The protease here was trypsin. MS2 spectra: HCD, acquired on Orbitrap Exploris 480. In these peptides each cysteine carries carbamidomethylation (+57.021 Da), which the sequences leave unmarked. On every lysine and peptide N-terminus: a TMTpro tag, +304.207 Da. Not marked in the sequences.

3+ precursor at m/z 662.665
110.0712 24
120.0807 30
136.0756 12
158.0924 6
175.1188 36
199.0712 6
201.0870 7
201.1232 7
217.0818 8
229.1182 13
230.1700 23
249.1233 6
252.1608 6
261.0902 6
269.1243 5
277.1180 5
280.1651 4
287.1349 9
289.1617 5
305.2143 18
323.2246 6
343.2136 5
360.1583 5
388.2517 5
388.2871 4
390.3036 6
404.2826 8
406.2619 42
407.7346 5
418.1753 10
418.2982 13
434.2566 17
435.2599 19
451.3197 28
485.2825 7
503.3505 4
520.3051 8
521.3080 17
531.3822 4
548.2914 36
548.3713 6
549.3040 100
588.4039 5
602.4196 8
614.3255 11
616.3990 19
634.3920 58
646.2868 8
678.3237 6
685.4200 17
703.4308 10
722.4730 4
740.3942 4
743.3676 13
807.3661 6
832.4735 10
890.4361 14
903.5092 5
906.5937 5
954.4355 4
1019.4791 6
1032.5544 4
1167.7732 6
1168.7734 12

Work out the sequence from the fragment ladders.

Neutral precursor mass: 1984.973 Da, from m/z 662.665 at charge 3+.

y series, C-terminal end first, starting from the mass of water plus a proton (19.018):
y1 175.1188: +156.1010 = R
y2 289.1617: +114.0429 = N
y? 678.3237: +389.1620 = residues left unassigned
y? 807.3661: +129.0424 = E
y? 954.4355: +147.0694 = F
How far from the last y ion to MH+? 1031.54 = residues left unassigned

The b ions, taken from the N-terminus, build up from a proton (1.007):
b1 406.2619: +405.2546 = T with the terminal +304.21
b3 616.3990: +210.1371 = possibly L/I + P
b4 703.4308: +87.0318 = S
b5 832.4735: +129.0427 = E
b6 903.5092: +71.0357 = A
b7 1032.5544: +129.0452 = E

Combined: T[gap 210.1371]SEAEFE[gap 389.1620]NR. These steps give only the mass of each gap.

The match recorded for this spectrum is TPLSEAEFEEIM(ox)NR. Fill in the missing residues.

210.1371 Da is PL, whose residues add up to 210.137.
389.1620 Da is EIM(ox), whose residues add up to 389.162.
Total: 1984.974 Da calculated, 1984.973 Da from the precursor.

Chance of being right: 0.99
Fragment matches:
406.2619  b1
175.1188  y1
120.0807  immonium F
616.3990  b3
305.2143  tag ion
685.4200  b4-H2O
890.4361  y7-CH4SO
743.3676  y6-CH4SO
614.3255  y5-CH4SO
703.4308  b4
832.4735  b5
485.2825  y4-CH4SO
678.3237  y5
158.0924  y1-NH3
807.3661  y6
1019.4791  y8-CH4SO
289.1617  y2
588.4039  a3
903.5092  b6
954.4355  y7
1032.5544  b7